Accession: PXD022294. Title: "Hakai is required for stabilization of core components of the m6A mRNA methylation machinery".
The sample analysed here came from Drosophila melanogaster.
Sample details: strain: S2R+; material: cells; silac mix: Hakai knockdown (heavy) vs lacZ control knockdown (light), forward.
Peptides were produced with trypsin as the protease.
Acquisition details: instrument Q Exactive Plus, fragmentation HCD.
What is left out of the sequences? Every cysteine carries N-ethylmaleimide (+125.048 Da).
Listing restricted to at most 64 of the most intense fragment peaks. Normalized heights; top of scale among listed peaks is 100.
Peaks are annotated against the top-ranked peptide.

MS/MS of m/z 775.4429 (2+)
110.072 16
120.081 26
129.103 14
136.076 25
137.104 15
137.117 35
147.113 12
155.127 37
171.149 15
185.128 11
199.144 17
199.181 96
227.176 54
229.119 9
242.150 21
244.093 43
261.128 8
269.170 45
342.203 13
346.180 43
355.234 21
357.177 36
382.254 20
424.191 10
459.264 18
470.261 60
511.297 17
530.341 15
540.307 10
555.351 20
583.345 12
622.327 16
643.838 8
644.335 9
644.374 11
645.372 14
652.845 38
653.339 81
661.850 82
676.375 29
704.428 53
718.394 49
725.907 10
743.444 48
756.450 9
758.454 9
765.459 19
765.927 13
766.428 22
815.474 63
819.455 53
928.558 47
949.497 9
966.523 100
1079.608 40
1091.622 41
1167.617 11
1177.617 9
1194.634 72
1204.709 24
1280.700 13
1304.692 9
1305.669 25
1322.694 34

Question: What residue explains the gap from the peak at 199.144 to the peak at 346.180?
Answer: A residue mass of 147.035, that of methionine (M) with oxidation, matches the observed gap of 147.036.

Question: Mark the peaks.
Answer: 815.474 (y7), 743.444 (precursor-CH4SO++), 928.558 (y8), 346.180 (b3), 1091.622 (y9), 676.375 (y11++), 136.076 (Imm-Y), 1204.709 (y10), 459.264 (b4), 199.144 (b2), 622.327 (b5), 530.341 (y4), 171.149 (a2), 645.372 (y5), 129.103 (y1-H2O), 147.113 (y1), 644.374 (y11-CH4SO++), 725.907 (y12++), 424.191 (internal M(ox)LY), 758.454 (y6)

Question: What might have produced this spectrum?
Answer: VVM(ox)LYLGLDNIRK - 99%

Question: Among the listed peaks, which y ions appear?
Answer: y1, y4, y5, y6, y7, y8, y9, y10, y11 and y12.

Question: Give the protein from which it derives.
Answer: Aspartate--tRNA ligase, cytoplasmic (AspRS, Q9XYM1), residues 506 to 518.

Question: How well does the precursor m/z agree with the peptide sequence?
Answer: m/z (calc) = 775.4422; error = +0.9 ppm.